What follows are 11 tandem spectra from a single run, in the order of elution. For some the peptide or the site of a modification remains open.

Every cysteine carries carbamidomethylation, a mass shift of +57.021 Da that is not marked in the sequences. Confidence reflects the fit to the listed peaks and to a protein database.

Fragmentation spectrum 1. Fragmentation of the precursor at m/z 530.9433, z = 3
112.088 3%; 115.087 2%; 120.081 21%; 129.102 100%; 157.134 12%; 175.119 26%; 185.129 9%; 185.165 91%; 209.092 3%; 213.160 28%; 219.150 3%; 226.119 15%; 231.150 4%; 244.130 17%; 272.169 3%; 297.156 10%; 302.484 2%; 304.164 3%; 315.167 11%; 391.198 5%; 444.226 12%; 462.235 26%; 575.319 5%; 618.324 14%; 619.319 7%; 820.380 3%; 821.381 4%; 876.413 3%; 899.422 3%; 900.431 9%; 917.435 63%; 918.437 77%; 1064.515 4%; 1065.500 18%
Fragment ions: y1+ +R (175.119); y2+ +Q[Deamidated] (304.164); y5+ +TNV (618.324); y7+ +SD (820.380); y8+ +P (917.435); y9+ +F (1064.515); b2+ +VL (213.160); y8-H2O+ (899.422); a2+ (185.165); int. LA-CO (157.134); int. LA (185.129); int. DK (244.130); int. ADK (315.167); int. DKF (391.198); int. ADKF (462.235); imm R-NH3 (112.088); imm F (120.081)
First choice: VLADKFPSDTNVQ[Deamidated]R [95%]; VLADKFPSDTN[Deamidated]VQR [5%]
The fragments leave the site open.
PTMs: deamidation on Q13
Calculated monoisotopic mass: 1589.8049 Da
Mass error: +2.0 ppm

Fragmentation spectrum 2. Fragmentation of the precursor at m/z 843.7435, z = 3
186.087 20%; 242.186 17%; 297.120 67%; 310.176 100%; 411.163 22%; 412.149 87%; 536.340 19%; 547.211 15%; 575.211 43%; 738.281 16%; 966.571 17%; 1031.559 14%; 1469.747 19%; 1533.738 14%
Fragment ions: y2+ +YK (310.176); y4+ +LI (536.340); b2+ +QG (186.087); y8-CH4SO+ (966.571); b3-NH3+ (297.120); b4-H2O+ (411.163); b4-NH3+ (412.149); b5-NH3+ (575.211); b6-NH3+ (738.281); int. LK (242.186)
First choice: QGQDYYLKPMNCPM[Oxidation]HILIYK picked at isotope +1 [25%]; QGQDYYLKPM[Oxidation]NCPMHILIYK picked at isotope +1 [25%]; QGQDYYLKPM[Oxidation]N[Deamidated]CPMHILIYK [10%]

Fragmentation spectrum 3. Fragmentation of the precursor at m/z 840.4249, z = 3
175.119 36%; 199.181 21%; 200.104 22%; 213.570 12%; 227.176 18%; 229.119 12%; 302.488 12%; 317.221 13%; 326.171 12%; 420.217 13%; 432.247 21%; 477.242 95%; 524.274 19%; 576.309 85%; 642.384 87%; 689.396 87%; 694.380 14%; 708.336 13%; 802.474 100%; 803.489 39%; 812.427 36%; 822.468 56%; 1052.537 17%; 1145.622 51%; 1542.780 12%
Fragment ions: y1+ +R (175.119); y4+ +GST (420.217); y5+ +G (477.242); y6+ +V (576.309); y7+ +L (689.396); y8+ +I (802.474); y11+ +DEV (1145.622); b2+ +QA (200.104); int. IL-CO (199.181); int. IL (227.176); int. DI (229.119)
First choice: QAMADAKVSENDIDEVILVGGSTR picked at isotope +1 [85%]
PTMs: none
Calculated monoisotopic mass: 2517.2381 Da

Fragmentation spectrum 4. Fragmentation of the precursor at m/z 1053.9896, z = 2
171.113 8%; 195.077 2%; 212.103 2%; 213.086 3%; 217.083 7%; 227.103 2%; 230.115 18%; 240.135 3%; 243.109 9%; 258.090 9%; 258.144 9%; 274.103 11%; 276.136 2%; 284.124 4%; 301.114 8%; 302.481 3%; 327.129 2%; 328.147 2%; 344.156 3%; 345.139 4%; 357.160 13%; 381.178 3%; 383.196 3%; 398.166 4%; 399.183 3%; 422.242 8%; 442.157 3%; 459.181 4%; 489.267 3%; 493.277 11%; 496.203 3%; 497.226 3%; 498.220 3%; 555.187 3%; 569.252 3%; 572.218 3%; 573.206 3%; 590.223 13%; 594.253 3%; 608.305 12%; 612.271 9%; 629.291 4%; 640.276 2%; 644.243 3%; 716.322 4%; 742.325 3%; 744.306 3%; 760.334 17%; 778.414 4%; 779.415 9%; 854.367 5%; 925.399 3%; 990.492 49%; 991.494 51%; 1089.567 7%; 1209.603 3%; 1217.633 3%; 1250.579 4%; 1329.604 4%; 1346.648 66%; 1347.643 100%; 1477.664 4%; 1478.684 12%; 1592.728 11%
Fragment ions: y3+ +FQK (422.242); y4+ +A (493.277); y5+ +D (608.305); y7+ +AV (778.414); y9+ +PD (990.492); y10+ +V (1089.567); y12+ +PC (1346.648); b2+ +AV (171.113); b3+ +S (258.144); b7+ (629.291); b8+ +M (760.334); y12-NH3+ (1329.604); b3-H2O+ (240.135); b7-NH3+ (612.271); b8-H2O+ (742.325); int. GAN (243.109); int. SEG (274.103); int. PDA (284.124); int. SEGA (345.139); int. PCV (357.160); int. VPDA (383.196); int. PDAVD (498.220); int. PCVPDA (640.276); y7+ isotope (779.415); y9+ isotope (991.494); y12+ isotope (1347.643)
First choice: AVSEGANMPCVPDAVDAFQK picked at isotope +1 [99%]
PTMs: only the fixed ones
Calculated monoisotopic mass: 2104.9558 Da

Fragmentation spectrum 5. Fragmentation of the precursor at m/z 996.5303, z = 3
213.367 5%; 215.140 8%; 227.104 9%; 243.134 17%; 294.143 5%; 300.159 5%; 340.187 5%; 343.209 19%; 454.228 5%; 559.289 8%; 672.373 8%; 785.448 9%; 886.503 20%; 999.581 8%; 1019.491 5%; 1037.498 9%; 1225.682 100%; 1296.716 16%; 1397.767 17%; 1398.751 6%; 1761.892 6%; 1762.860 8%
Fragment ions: y3+ +PAR (343.209); y5+ +SE (559.289); y6+ +L (672.373); y7+ +L (785.448); y8+ +T (886.503); y9+ +I (999.581); y11+ +PE (1225.682); y12+ +A (1296.716); y13+ +T (1397.767); b2+ +IE (243.134); b3+ +G (300.159); b11+ (1037.498); b19+ (1761.892); b5-H2O+ (454.228); b11-H2O+ (1019.491); a2+ (215.140); int. PE (227.104); int. PEI (340.187)
First choice: IEGTATANAHAPGGIEVTAPEITLLSEPAR picked at isotope +1 [90%]
PTMs: none
Calculated monoisotopic mass: 2985.5407 Da

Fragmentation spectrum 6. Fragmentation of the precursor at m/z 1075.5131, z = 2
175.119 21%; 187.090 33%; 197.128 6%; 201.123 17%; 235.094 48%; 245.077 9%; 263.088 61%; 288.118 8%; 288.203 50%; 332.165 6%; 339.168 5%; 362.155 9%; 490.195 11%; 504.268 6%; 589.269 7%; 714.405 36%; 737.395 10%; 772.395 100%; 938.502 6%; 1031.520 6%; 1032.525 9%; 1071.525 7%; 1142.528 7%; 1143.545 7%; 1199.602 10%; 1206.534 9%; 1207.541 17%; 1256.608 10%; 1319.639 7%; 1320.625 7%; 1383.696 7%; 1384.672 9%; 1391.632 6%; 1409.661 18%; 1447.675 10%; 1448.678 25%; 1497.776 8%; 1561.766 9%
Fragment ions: y1+ +R (175.119); y2+ +L (288.203); y8+ (772.395); y12+ (1206.534); y13+ +L (1319.639); y15+ +GA (1447.675); b5+ (490.195); b6+ +V (589.269); b12-H2O+ (1143.545); int. TGE (288.118); int. LAM[Oxidation] (332.165); y12+ isotope (1207.541); y15+ isotope (1448.678)
First choice: MATGEVLGALAM[Oxidation]TDPGAGSDLR picked at isotope +1 [90%]
PTMs: oxidation on M12
Calculated monoisotopic mass: 2148.0191 Da

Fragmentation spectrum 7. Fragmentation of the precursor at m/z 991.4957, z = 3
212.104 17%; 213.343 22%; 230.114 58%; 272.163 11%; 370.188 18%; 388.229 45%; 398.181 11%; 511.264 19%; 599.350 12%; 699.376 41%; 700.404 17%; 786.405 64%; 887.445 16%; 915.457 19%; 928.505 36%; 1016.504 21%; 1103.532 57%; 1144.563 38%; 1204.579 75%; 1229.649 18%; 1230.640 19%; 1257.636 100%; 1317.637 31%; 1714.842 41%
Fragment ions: y4+ (388.229); y7+ +PVD (699.376); y8+ +S (786.405); y9+ +E (915.457); y10+ +T (1016.504); y11+ +S (1103.532); y12+ +T (1204.579); y17+ (1714.842); b8+ (887.445); b10+ +WA (1144.563); b11+ +L (1257.636); a11+ (1229.649); int. PGG (212.104); int. PGGW (398.181); int. PGGWL (511.264)
First choice: TREPFAGQWALPGGWLTSTESPVDAAAR picked at isotope +1 [90%]
PTMs: none
Calculated monoisotopic mass: 2970.4624 Da

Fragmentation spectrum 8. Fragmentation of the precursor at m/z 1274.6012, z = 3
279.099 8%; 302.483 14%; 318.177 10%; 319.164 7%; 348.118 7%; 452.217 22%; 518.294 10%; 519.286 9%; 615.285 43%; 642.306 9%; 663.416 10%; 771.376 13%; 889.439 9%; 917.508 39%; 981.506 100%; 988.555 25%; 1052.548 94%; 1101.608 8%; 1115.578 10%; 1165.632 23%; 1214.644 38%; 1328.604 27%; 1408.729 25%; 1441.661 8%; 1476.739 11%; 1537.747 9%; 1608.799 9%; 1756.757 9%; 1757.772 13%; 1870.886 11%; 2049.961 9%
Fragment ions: y4+ (452.217); y5+ +Y (615.285); y7+ +GV (771.376); y9+ +PL (981.506); y10+ +A (1052.548); y11+ +I (1165.632); y14+ +GDA (1408.729); y15+ +E (1537.747); y16+ +A (1608.799); b6+ (663.416); b10+ (1115.578); b11+ +V (1214.644); b13+ +FD (1476.739); b19+ (2049.961); b25++ (1328.604); y9-CH4SO+ (917.508); y10-CH4SO+ (988.555); int. DY (279.099)
First choice: LTLVHVSSDYVFDGTNDDAYAEGDAIAPLGVYGM[Oxidation]TK picked at isotope +1 [80%]; LTLVHVSSDYVFDGTN[Deamidated]DDAYAEGDAIAPLGVYGM[Oxidation]TK [10%]
Deamidation and a 13C precursor both add about 1 Da.

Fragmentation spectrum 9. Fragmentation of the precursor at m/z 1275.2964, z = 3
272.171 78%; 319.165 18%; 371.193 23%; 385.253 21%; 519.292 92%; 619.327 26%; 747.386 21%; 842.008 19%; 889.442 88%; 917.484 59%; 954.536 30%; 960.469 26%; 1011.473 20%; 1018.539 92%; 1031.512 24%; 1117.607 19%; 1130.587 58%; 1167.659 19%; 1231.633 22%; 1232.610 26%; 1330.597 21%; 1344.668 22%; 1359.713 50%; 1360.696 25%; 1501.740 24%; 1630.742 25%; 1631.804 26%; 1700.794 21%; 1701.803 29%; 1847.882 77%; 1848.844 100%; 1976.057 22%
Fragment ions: y2+ +PR (272.171); y3+ +L (385.253); y5+ +SM[Oxidation] (619.327); y6+ +Q (747.386); y8+ +GL (917.484); y9+ +T (1018.539); y10+ +V (1117.607); y11+ +N (1231.633); y13+ +GA (1359.713); y16+ +NGT (1631.804); b3+ +LQE (371.193); b8+ (1011.473); b15+ (1700.794); b16+ +F (1847.882); y9-CH4SO+ (954.536); b15+ isotope (1701.803)
First choice: LQEVFQEHFGEGVEAFPVFNGTGANVTGLQSM[Oxidation]LPR picked at isotope +2 [75%]; LQEVFQ[Deamidated]EHFGEGVEAFPVFNGTGANVTGLQSM[Oxidation]LPR picked at isotope +1 [10%]
Deamidation and a 13C precursor both add about 1 Da.

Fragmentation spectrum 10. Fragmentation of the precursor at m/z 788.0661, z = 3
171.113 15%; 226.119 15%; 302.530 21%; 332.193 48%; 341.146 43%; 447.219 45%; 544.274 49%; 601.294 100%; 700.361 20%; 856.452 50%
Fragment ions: y4+ (332.193); y5+ +N[Deamidated] (447.219); y6+ +P (544.274); y7+ +G (601.294); y8+ +V (700.361); y10+ +GV (856.452); b2+ +AV (171.113); int. PAG (226.119); int. PN[Deamidated]GA (341.146)
First choice: AVDGIDLTVPAGSFYGVVGPN[Deamidated]GAGK [90%]
PTMs: deamidation on N21
Calculated monoisotopic mass: 2361.1852 Da
Mass error: -3.7 ppm

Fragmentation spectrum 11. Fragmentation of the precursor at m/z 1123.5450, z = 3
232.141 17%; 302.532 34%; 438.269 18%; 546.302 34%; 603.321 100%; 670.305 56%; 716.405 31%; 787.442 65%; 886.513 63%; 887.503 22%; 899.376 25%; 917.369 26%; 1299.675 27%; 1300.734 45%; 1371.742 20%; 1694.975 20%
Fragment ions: y2+ +GR (232.141); y6+ (546.302); y7+ +G (603.321); y8+ +L (716.405); y9+ +A (787.442); y10+ +V (886.513); b8+ (917.369)
First choice: SEDEAQWAPGESALDPDVVAGADAVVALGGASVGR picked at isotope +2 [60%]

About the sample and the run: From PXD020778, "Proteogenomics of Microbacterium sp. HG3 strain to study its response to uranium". The sample material stems from Microbacterium sp. Sample details: strain: HG3. Cleavage enzyme: trypsin. The instrument used was Q Exactive HF.